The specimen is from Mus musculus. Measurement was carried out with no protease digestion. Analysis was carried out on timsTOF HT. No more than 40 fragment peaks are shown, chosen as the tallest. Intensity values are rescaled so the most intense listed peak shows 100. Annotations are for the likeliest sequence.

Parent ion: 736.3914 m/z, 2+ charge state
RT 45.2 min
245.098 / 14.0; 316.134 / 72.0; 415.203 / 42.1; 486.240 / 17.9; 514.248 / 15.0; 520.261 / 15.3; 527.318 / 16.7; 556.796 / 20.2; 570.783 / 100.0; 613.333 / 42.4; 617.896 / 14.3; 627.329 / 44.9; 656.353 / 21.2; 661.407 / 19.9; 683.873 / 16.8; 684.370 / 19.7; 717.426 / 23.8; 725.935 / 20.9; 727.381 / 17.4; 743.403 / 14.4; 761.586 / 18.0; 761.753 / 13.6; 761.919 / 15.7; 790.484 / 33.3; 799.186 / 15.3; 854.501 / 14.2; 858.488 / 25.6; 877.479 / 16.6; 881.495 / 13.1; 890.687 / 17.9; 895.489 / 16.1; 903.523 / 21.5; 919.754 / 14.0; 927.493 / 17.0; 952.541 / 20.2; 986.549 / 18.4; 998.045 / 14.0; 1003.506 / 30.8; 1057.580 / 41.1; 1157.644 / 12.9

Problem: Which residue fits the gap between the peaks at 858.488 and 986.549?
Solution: Spacing 128.061 -> glutamine (Q), residue mass 128.059.

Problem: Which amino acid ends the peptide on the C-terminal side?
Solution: S = serine.

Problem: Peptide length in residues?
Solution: 13 residues long.

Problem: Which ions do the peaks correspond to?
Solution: y7 (858.488), y8 +Q (986.549), y9 +A (1057.580), b2 +[Acetyl]-AM (245.098), b3 +A (316.134), b4 +V (415.203), b5 +A (486.240), b9 (1003.506), b10^2 +H (570.783), b11^2 +L (627.329), b12^2 +L (683.873), parent-18^2 (727.381), b12^2 iso1 (684.370)

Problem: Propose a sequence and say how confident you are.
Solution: [Acetyl]-AMAVAQKFNHLLS, 0.99

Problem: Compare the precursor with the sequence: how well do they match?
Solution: The mass error is +2.0 ppm, as the calculated m/z is 736.3899.

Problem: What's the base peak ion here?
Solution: It is b10^2 at m/z 570.783: the first 10 residues (AMAVAQKFNH), charge 2+.